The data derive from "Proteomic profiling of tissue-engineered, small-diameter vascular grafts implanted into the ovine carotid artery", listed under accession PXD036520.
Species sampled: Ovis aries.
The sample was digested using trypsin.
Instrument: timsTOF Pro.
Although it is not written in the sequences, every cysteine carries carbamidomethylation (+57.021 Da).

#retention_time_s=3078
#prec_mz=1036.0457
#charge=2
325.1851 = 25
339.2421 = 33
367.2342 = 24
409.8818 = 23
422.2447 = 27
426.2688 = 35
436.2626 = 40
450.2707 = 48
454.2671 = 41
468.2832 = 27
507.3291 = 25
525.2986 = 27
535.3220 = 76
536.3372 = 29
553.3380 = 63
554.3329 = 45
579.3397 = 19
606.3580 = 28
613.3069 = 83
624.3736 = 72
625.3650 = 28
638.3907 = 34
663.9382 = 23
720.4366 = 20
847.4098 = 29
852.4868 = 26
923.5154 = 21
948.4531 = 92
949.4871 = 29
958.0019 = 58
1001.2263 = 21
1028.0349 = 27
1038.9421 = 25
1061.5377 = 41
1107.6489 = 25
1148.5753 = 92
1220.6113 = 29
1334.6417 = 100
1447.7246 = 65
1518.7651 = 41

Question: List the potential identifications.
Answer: VGPISVAIDASLTSFQFYR (confident)

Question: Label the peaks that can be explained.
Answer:
613.3069 → y_4
847.4098 → y_6
948.4531 → y_7
1061.5377 → y_8
1148.5753 → y_9
1334.6417 → y_11
1447.7246 → y_12
1518.7651 → y_13
958.0019 → y_17++
367.2342 → b_4
454.2671 → b_5
553.3380 → b_6
624.3736 → b_7
852.4868 → b_9
923.5154 → b_10
949.4871 → y_17-NH3++
535.3220 → b_6-H2O
606.3580 → b_7-H2O
339.2421 → a_4
426.2688 → a_5
468.2832 → int(PISVA)